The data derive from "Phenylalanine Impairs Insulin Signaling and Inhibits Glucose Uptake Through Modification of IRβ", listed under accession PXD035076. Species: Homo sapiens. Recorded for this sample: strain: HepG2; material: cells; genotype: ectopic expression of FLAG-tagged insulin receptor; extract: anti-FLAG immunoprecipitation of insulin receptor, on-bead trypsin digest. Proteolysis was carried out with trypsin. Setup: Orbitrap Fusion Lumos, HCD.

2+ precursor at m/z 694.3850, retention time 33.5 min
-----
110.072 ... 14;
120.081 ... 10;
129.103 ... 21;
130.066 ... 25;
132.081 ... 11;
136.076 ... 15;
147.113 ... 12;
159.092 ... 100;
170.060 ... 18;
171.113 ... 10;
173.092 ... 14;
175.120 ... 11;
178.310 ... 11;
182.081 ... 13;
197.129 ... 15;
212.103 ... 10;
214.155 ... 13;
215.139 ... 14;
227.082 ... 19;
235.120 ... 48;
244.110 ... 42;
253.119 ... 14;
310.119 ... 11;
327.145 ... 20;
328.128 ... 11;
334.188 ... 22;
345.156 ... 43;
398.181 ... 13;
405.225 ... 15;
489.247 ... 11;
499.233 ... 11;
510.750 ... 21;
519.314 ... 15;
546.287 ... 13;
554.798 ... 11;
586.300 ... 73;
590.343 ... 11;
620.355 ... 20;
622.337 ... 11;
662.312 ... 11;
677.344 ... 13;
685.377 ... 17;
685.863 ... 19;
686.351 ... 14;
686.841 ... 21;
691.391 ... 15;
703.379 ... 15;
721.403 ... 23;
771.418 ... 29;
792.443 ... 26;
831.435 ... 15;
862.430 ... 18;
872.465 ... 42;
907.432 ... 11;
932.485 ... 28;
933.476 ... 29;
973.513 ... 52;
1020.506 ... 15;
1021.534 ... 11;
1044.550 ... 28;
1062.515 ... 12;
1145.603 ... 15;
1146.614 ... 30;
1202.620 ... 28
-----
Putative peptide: QLTLTQEALQSR
Confidence: 0.90
Other candidates: nothing close
PTMs: none
Chemical formula: C58H102N18O21
Monoisotopic mass: 1386.7467 Da
Error: +6.3 ppm
Explained intensity: 11%
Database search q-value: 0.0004
Source protein: Golgin subfamily A member 3 (GOLGA3, Q08378)
Location: 725-736
Peak labels: 175.12 (y1+), 214.16 (a2+), 685.86 (precursor-NH3++), 686.35 (y6-NH3+), 703.38 (y6+), 831.44 (y7+), 932.49 (y8+), 1146.61 (y10+)